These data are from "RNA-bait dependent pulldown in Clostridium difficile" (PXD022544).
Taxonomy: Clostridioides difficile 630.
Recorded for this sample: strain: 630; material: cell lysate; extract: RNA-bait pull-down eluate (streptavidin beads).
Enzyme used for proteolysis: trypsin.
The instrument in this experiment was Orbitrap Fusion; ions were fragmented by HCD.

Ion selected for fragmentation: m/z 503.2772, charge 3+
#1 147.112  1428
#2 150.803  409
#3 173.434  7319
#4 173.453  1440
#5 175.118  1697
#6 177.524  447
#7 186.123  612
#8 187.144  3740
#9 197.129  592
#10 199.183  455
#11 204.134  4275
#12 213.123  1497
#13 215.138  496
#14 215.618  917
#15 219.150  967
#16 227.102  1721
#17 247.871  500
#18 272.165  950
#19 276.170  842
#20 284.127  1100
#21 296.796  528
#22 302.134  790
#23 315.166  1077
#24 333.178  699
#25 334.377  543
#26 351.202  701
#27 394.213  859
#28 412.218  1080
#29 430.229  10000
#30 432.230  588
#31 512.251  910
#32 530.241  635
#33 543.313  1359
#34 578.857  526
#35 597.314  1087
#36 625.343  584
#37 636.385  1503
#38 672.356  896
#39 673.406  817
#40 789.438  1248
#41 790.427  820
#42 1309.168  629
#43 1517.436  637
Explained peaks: y1 (147.11), y2 (204.13), y3 (333.18), y4 (430.23), y4 2+ (215.62), y5 (543.31), y6 (672.36), b6 (673.41), y2-H2O (186.12), y3-H2O (315.17), y4-H2O (412.22), a2 (219.15), internal-PE (227.10), internal-FK (276.17), internal-PEG (284.13)
Likeliest peptide: VFKLNAYEIPEGK
How sure: confident, 99%
Mods: none
Precursor mass error: +1.0 ppm
Share of listed intensity explained: 46%
Species: Clostridioides difficile
Neutral mass: 1506.810 Da
Order not shown by the fragments: V1-A6